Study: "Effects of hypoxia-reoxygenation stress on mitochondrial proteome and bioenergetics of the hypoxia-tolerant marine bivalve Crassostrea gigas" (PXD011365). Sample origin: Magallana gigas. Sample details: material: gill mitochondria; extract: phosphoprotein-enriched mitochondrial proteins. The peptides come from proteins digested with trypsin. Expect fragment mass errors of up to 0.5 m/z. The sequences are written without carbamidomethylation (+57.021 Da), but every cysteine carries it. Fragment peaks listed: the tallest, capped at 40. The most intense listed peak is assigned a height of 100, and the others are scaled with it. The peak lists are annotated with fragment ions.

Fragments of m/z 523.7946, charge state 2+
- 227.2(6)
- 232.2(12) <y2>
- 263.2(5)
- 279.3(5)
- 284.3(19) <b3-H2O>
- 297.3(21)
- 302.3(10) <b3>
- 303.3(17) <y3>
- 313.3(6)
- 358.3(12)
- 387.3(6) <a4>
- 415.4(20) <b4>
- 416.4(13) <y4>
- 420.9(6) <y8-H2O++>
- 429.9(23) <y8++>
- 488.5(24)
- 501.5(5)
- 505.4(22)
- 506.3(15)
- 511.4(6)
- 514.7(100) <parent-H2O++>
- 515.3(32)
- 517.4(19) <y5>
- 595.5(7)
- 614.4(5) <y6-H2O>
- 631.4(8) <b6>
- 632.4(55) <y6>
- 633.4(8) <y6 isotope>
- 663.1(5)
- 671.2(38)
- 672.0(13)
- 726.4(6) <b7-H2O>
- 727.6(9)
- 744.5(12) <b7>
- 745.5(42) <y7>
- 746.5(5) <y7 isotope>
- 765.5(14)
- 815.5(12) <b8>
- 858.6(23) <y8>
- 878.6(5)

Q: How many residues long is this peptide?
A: Number of residues: 10.

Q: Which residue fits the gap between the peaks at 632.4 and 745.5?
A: Taking the difference yields 113.1, in agreement with leucine or isoleucine (L/I), residue mass 113.1.

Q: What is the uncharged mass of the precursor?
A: 1045.575 Da; that is (m/z − 1.00728) times 2.

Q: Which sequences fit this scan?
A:
#1 STLLDTLAGR (prob. 99%)

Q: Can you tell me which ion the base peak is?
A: The ion at m/z 514.7 is parent-H2O++, corresponding to the whole peptide after loss of water.

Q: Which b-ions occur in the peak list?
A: b3, b4, b6, b7 and b8.

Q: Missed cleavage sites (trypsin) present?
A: No, none.

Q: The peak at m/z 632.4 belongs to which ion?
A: The peak at m/z 632.4 comes from y6, that is, the last 6 residues (DTLAGR), charge 1+.